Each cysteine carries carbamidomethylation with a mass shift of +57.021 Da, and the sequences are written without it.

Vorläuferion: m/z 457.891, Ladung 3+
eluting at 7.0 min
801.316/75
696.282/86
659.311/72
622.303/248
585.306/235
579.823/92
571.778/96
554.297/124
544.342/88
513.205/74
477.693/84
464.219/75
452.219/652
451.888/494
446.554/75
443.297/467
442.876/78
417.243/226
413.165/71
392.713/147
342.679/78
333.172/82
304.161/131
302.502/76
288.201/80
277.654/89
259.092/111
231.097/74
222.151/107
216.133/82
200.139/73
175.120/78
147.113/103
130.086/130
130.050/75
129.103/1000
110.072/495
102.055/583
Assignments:
ion	m/z
imm. E	102.055
imm. H	110.072
y1	175.120
y4++	277.654
y2	304.161
y5-H2O++	333.172
y3	417.243
precursor-H2O+++	451.888
precursor-NH3+++	452.219
y4	554.297
y9++	571.778
y10++	622.303
Interpretation: QTSRSEEHIER
Certainty: firm
Formula: C54H90N20O22
Share of listed intensity explained: 47%
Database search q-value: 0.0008
Protein: Cytoplasmic aconitate hydratase (A0A7M7TAC9)
Location: 325-335
Taxon: Nasonia vitripennis
Residues the ladder does not order: S3-E7

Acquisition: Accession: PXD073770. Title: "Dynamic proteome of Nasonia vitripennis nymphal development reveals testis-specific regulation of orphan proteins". The sample is from Nasonia vitripennis. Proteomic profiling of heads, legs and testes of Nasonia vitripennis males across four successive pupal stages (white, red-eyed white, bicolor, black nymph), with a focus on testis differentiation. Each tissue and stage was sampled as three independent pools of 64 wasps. The peptides come from proteins digested with trypsin. Instrument of acquisition: Q Exactive HF.